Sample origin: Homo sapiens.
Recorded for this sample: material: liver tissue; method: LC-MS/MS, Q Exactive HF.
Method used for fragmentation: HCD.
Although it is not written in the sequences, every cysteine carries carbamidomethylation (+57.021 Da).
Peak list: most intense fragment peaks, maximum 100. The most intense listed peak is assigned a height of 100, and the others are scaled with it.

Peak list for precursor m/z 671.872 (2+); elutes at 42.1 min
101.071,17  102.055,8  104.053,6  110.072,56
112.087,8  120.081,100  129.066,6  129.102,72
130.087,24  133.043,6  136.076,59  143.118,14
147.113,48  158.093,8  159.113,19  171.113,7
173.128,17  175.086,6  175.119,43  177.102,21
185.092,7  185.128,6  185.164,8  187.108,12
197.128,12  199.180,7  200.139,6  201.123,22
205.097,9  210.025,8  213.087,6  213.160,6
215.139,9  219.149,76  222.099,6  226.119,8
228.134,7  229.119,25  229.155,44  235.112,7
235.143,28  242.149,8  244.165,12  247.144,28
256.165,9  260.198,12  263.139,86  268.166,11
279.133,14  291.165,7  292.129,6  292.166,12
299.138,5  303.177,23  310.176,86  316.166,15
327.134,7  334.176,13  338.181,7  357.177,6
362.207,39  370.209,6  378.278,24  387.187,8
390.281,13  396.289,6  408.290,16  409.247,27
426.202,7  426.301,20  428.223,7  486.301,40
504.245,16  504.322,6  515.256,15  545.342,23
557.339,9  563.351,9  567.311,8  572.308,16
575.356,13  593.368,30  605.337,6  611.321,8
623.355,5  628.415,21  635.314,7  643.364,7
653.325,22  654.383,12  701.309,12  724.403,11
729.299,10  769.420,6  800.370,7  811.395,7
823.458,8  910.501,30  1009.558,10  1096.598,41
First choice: FVSVSVTHPELK (almost certain, 99%)
Molecular formula: C62H99N15O18
Calculated monoisotopic mass: 1341.7293 Da
Share of listed intensity explained: 34%
Protein match: Endoplasmic reticulum aminopeptidase 1 (ERAP1, Q9NZ08)
Taxon: Homo sapiens
Neutral mass: 1341.729 Da
Order not fixed by the main ion series: F1-V2, P9-E10
Fragment ions: 147.113 [y1]; 260.198 [y2]; 486.301 [y4]; 623.355 [y5]; 724.403 [y6]; 823.458 [y7]; 910.501 [y8]; 1009.558 [y9]; 1096.598 [y10]; 247.144 [b2]; 334.176 [b3]; 129.102 [y1-H2O]; 130.087 [y1-NH3]; 605.337 [y5-H2O]; 316.166 [b3-H2O]; 219.149 [a2]; 338.181 [int(VTH)]; 102.055 [imm(E)]; 110.072 [imm(H)]; 120.081 [imm(F)]